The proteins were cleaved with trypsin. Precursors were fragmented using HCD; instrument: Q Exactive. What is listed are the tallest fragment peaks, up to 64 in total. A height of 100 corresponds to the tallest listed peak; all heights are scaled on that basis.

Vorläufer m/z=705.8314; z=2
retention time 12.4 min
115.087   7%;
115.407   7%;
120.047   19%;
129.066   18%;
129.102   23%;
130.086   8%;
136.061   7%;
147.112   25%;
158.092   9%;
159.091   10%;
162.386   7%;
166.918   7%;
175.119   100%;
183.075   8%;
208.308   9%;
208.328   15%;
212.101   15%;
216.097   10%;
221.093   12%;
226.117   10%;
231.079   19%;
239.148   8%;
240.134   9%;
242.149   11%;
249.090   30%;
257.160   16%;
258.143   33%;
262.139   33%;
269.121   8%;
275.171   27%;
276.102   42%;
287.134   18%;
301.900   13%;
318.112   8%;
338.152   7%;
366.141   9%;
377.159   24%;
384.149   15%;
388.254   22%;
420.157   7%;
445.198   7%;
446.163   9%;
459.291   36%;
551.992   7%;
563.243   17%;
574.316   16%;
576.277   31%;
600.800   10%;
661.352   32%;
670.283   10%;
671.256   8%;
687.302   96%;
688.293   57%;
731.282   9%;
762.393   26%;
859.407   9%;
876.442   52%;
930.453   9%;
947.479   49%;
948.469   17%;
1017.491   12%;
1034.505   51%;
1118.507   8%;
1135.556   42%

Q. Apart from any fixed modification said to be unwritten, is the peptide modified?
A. Yes, record oxidation on M3.

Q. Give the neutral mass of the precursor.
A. Mass (neutral) 1409.648 Da, computed as (m/z − 1.00728) × 2.

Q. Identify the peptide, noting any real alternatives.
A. GAM[Oxidation]TSANTSDALQK
How sure: 0.99

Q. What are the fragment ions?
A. b2 129.066 | y1-H2O 129.102 | y1-NH3 130.086 | y1 147.112 | b3-CH4SO 212.101 | y2-H2O 257.160 | y2-NH3 258.143 | internal ANT-H2O 269.121 | y2 275.171 | b3 276.102 | internal ANT 287.134 | y3 388.254 | b5-H2O 446.163 | y4 459.291 | y5 574.316 | y6 661.352 | y7 762.393 | y8-NH3 859.407 | y8 876.442 | y9-NH3 930.453 | y9 947.479 | y10-NH3 1017.491 | y10 1034.505 | y11 1135.556

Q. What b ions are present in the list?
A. b2 and b3.

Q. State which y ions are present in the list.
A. y1, y2, y3, y4, y5, y6, y7, y8, y9, y10 and y11.

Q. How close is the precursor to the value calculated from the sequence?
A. Against the calculated m/z of 705.8301, the error is +1.8 ppm.

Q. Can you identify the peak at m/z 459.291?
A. The ion y4 accounts for m/z 459.291: the last 4 residues (ALQK), charge 1+.